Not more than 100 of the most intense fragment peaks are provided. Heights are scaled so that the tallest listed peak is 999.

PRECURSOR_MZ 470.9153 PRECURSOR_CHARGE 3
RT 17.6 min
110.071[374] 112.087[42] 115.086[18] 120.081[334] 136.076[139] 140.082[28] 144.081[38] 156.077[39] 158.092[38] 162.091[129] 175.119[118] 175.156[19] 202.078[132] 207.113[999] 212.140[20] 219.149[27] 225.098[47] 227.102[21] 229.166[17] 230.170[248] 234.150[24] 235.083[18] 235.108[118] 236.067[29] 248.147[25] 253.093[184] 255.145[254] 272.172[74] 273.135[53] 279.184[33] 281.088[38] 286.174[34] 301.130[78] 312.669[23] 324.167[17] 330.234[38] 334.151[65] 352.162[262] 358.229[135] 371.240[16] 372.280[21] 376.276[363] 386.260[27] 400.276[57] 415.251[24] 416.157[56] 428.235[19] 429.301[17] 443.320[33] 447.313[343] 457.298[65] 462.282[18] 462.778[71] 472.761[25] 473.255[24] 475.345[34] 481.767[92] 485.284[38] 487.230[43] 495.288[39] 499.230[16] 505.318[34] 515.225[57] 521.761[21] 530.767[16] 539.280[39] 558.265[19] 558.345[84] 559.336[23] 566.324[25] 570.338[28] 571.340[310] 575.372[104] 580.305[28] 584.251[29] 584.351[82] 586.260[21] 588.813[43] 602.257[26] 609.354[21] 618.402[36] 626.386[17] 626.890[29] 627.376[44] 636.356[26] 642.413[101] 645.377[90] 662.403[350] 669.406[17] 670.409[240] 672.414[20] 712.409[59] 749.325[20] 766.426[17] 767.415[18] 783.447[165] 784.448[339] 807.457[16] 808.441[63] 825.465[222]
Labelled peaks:
* 110.07 = imm H
* 120.08 = imm F
* 136.08 = imm Y
* 207.11 = a2
* 225.10 = DH-CO internal
* 230.17 = whole tag
* 235.11 = b2
* 253.09 = DH internal
* 273.14 = HY-CO internal
* 301.13 = HY internal
* 352.16 = VDH internal
* 376.28 = y1
* 416.16 = DHY internal
* 429.30 = y2-H2O
* 447.31 = y2
* 472.76 = y6-H2O++
* 473.26 = y6-NH3++
* 481.77 = y6++
* 499.23 = FVDH internal
* 515.23 = VDHY internal
* 530.77 = y7-NH3++
* 539.28 = y7++
* 558.27 = a5
* 558.35 = y3-NH3
* 575.37 = y3
* 580.31 = y8-NH3++
* 586.26 = b5
* 588.81 = y8++
* 645.38 = y4-NH3
* 662.40 = y4
* 749.33 = b6
* 807.46 = y5-H2O
* 808.44 = y5-NH3
* 825.47 = y5
Suggested sequence: SFVDHYSQAK(+229.16)
Confidence: 90%
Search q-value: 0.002; Stretches of unproven order: S1-F2

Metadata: Sample source (organism): Chryseobacterium sp. P567. Sample conditions: strain: WX1; material: cells; time: 24 h; medium: doxycycline degradation medium. The digesting enzyme was trypsin. Instrument: Orbitrap Exploris 480; fragmentation: HCD.